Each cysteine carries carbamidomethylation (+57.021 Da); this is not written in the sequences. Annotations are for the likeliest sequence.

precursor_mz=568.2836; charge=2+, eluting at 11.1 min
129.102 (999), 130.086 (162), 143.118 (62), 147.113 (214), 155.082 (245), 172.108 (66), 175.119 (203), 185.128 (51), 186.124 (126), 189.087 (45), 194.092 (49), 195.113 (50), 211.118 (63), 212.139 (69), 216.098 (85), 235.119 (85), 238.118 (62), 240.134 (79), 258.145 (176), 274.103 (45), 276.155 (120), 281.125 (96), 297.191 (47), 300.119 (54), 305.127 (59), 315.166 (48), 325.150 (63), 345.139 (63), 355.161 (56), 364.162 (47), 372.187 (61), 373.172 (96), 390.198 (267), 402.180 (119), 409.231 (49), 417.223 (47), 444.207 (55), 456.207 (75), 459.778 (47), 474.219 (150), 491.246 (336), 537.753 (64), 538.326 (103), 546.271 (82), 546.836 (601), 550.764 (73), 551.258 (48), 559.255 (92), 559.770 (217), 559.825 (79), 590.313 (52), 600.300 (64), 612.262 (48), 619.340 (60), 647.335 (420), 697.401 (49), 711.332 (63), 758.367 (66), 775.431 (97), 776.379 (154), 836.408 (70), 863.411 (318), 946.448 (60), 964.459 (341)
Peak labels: y1 (147.11) | y2 (276.16) | y3 (390.20) | y4 (491.25) | y5 (590.31) | y6 (647.34) | y7 (776.38) | y8 (863.41) | y9 (964.46) | b1 (172.11) | y1-H2O (129.10) | y1-NH3 (130.09) | y2-H2O (258.15) | y3-H2O (372.19) | y3-NH3 (373.17) | y4-NH3 (474.22) | y6-H2O^2 (315.17) | y7-H2O (758.37) | y9-H2O (946.45) | parent-NH3^2 (559.77) | internal-TS (189.09) | internal-TN (216.10) | internal-SEG (274.10) | internal-TNE (345.14) | internal-VTNE (444.21)
Leading candidate: (carb)-KTSEGVTNEK (confidence 0.99)
PTMs: carbamylation on the N-terminus; Calculated monoisotopic mass: 1134.5517 Da; Precursor error: +0.8 ppm; Matched intensity: 57%; Bonds covered: 9 of 9; Observed mass: 1134.553 Da; Order not fixed by the main ion series: none

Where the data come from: The origin of the sample is Homo sapiens. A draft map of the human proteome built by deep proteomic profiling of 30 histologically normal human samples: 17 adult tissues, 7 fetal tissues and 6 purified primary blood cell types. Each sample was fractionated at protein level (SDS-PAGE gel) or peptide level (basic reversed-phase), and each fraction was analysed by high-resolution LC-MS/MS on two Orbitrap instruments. Recorded for this sample: clinical group: histologically normal; time: adult; material: CD4+ T cells; extract: basic reversed-phase peptide fractionation; method: basic reversed-phase fractionation, LTQ Orbitrap Elite; fraction: 15. Proteolytic enzyme: trypsin. Acquired with HCD fragmentation.